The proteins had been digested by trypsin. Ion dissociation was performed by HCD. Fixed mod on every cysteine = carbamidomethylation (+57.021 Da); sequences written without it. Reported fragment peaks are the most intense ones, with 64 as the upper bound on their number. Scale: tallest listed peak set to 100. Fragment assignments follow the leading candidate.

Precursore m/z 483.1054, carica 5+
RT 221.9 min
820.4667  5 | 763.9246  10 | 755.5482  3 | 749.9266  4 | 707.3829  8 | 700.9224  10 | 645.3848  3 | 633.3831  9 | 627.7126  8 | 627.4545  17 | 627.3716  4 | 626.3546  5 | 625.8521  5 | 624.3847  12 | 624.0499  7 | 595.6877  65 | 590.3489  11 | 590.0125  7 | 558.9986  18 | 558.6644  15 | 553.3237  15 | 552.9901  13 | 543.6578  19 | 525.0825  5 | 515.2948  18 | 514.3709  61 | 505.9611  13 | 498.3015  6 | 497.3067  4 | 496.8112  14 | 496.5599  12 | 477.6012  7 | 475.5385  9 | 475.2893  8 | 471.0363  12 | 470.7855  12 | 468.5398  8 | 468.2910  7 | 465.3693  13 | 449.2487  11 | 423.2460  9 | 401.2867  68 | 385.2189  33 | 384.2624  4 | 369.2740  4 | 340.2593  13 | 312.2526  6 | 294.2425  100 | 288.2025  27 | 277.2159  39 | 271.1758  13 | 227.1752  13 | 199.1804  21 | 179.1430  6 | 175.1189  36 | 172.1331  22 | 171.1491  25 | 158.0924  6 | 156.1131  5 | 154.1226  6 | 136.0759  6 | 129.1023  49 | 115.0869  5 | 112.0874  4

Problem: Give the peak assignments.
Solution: 175.1189 y1 +R, 288.2025 y2 +L, 401.2867 y3 +L, 514.3709 y4 +L, 627.4545 y5 +L, 755.5482 y6 +K, 385.2189 b3 +RLD, 498.3015 b4 +I, 449.2487 b8^2, 423.2460 b11^3 +ITR, 477.6012 b12^3 +Y, 515.2948 b13^3 +L, 552.9901 b14^3 +I, 595.6877 b15^3 +K, 633.3831 b16^3 +L, 158.0924 y1-NH3, 271.1758 y2-NH3, 384.2624 y3-NH3, 625.8521 b11-NH3^2, 707.3829 b12-NH3^2, 763.9246 b13-NH3^2, 820.4667 b14-NH3^2, 199.1804 internal-LI-CO, 227.1752 internal-LI, 340.2593 internal-LLL, 112.0874 imm R-NH3, 136.0759 imm Y, 553.3237 b14^3 13C, 626.3546 b11-NH3^2 13C

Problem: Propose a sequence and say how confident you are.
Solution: RLDIAGRDITRYLIKLLLLR (high)

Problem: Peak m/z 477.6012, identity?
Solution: The ion at m/z 477.6012 is b12^3, corresponding to the first 12 residues (RLDIAGRDITRY), charge 3+.

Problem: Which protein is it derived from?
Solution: Actin-related protein 2 (ACTR2, P61160), residues 181 to 200.

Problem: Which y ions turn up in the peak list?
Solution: y1, y2, y3, y4, y5 and y6.

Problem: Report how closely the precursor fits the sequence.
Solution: Against the calculated m/z of 483.1053, the error is +0.2 ppm.